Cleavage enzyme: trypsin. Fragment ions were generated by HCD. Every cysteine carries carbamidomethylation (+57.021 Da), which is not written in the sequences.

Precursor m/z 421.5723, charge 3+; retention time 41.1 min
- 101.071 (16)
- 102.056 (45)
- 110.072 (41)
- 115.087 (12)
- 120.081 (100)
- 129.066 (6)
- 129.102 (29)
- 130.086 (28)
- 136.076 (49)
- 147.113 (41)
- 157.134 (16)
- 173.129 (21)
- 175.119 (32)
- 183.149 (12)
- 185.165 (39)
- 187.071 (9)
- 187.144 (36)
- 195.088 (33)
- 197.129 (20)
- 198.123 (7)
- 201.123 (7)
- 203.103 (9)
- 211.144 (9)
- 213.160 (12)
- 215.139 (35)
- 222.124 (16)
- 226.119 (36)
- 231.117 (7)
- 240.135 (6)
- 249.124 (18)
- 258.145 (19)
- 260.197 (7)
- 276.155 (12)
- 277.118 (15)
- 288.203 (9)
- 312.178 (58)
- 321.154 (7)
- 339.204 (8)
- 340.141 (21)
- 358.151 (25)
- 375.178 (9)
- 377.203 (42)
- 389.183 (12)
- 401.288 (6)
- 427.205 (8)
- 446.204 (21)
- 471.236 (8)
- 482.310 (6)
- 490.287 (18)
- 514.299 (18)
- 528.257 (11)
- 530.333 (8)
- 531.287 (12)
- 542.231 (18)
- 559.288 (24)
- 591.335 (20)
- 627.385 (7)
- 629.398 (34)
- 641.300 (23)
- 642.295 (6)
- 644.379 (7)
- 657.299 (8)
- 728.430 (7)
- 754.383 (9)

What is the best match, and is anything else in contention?
IPQYGITLTEK
Reliability: high

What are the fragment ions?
[(101.071, "imm. Q"), (102.056, "imm. E"), (129.102, "y1-18"), (130.086, "y1-17"), (136.076, "imm. Y"), (147.113, "y1"), (183.149, "a2"), (211.144, "b2"), (258.145, "y2-18"), (276.155, "y2"), (339.204, "b3"), (377.203, "y3"), (389.183, "internal-PQY"), (446.204, "internal-PQYG"), (490.287, "y4"), (559.288, "b5"), (591.335, "y5")]

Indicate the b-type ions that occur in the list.
b2, b3 and b5.